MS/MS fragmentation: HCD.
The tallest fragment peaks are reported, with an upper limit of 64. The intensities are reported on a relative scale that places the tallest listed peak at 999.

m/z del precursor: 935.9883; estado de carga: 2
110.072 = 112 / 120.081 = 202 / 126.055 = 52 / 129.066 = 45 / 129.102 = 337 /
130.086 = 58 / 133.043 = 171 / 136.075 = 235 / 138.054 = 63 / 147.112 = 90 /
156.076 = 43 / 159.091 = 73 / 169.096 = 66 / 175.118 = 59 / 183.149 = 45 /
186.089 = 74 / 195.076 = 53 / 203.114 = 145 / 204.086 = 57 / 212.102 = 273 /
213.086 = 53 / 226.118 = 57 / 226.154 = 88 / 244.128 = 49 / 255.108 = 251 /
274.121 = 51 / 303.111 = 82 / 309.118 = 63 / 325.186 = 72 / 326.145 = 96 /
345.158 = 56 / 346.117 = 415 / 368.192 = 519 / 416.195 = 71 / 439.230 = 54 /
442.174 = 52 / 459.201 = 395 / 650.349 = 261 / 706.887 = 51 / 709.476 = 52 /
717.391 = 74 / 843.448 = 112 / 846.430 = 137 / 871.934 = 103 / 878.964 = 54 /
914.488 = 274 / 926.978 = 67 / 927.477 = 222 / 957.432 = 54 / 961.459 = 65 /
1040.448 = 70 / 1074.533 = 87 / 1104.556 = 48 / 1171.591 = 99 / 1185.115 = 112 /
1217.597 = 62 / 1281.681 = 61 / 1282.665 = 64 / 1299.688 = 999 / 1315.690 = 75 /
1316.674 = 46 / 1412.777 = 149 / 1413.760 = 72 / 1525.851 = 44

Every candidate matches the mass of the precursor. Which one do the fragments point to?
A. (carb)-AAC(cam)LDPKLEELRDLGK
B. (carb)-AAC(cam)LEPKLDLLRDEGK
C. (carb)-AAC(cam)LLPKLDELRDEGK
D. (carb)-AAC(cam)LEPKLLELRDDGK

(C)

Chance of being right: 99%
Peak identities: y_1-H2O (129.102), y_1-NH3 (130.086), imm(C(cam)) (133.043), y_1 (147.112), b_2 (186.089), PK internal (226.154), C(cam)L internal (274.121), AC(cam)L internal (345.158), b_3 (346.117), b_4 (459.201), y_11^2 (650.349), y_12^2 (706.887), y_6 (717.391), y_14^2 (843.448), y_7 (846.430), y_15^2 (878.964), precursor-H2O^2 (926.978), precursor-NH3^2 (927.477), y_8 (961.459), y_9 (1074.533), y_11-H2O (1281.681), y_11-NH3 (1282.665), y_11 (1299.688), y_12 (1412.777), y_13 (1525.851)